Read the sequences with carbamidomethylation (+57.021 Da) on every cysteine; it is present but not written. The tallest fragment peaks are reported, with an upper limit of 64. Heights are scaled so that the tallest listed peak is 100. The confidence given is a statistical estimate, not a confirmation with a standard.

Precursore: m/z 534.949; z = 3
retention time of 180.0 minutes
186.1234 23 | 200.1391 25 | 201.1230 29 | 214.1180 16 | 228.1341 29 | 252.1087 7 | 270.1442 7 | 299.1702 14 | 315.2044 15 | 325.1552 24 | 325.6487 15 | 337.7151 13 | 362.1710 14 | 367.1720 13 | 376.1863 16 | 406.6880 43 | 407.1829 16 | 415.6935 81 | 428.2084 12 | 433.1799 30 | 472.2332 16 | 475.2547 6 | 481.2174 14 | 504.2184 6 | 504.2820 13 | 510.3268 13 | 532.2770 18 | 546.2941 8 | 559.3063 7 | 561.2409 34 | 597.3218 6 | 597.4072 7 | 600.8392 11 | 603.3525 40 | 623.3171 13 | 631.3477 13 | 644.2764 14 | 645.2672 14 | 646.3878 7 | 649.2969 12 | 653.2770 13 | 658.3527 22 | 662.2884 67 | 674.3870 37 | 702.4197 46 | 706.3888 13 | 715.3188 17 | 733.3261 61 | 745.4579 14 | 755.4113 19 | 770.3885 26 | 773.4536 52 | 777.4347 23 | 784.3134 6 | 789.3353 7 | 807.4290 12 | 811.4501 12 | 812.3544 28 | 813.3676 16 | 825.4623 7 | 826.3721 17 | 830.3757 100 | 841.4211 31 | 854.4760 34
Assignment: VKLDFVAPATGAHNY [high, 99%]
Matched intensity: 51% | From protein: U5 small nuclear ribonucleoprotein 200 kDa helicase (SNRNP200, O75643) | Measured neutral mass: 1601.825 Da
Labelled peaks: 830.3757 (y8), 415.6935 (y8++), 662.2884 (y6), 733.3261 (y7), 773.4536 (b7), 702.4197 (b6), 406.6880 (y8-H2O++), 603.3525 (b5), 561.2409 (y5), 433.1799 (y3), 715.3188 (y7-H2O), 376.1863 (internal-LDF), 407.1829 (y8-NH3++), 362.1710 (internal-DFV), 645.2672 (y6-NH3), 745.4579 (a7), 644.2764 (y6-H2O), 367.1720 (y7++), 504.2820 (internal-KLDF), 270.1442 (internal-PAT), 252.1087 (internal-HN), 475.2547 (internal-LDFV), 504.2184 (y4)

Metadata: Species of origin: Homo sapiens. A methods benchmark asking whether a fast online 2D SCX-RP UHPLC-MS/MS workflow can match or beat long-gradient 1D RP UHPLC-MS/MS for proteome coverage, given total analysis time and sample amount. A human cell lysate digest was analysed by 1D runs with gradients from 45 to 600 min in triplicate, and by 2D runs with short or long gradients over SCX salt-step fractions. Sample details: material: cell lysate tryptic digest; method: 1D RP UHPLC-MS/MS, 600 min gradient. The spectra were recorded with HCD fragmentation.